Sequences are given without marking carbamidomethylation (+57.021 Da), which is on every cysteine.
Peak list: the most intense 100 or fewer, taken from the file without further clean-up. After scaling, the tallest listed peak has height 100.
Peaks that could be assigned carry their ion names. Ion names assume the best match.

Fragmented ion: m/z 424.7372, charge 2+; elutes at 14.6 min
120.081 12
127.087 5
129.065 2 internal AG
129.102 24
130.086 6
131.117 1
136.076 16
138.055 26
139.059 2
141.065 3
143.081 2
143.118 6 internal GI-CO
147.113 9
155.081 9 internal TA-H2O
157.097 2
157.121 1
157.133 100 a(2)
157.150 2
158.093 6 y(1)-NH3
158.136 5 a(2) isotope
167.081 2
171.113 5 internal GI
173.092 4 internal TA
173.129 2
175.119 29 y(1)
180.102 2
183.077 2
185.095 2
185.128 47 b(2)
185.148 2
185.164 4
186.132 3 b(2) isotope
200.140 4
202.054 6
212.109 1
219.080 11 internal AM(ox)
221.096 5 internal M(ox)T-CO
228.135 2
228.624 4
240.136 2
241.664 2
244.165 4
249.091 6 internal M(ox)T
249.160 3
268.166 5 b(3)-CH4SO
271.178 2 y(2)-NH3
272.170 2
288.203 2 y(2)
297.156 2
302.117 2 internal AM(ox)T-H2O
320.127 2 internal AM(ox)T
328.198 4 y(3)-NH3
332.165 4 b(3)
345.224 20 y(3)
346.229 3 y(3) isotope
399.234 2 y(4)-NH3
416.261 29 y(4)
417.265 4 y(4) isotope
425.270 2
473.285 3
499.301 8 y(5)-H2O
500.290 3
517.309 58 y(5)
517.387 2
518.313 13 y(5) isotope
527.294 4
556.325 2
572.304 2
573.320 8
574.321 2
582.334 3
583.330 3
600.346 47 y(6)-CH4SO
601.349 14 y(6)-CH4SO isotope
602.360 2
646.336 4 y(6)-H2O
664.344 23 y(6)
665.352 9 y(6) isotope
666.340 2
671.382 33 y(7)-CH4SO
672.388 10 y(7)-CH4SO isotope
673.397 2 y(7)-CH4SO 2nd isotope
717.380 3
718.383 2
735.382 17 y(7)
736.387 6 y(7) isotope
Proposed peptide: LAM(ox)TAGIR
Estimated probability: 0.99
Elemental formula: C35H65N11O11S
Monoisotopic mass: 847.4586 Da
Error: +1.5 ppm
Cleavages seen: 7 of 7
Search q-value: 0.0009
Residues the ladder does not order: none

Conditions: Protease for the digest: trypsin. Setup: Q Exactive HF, HCD.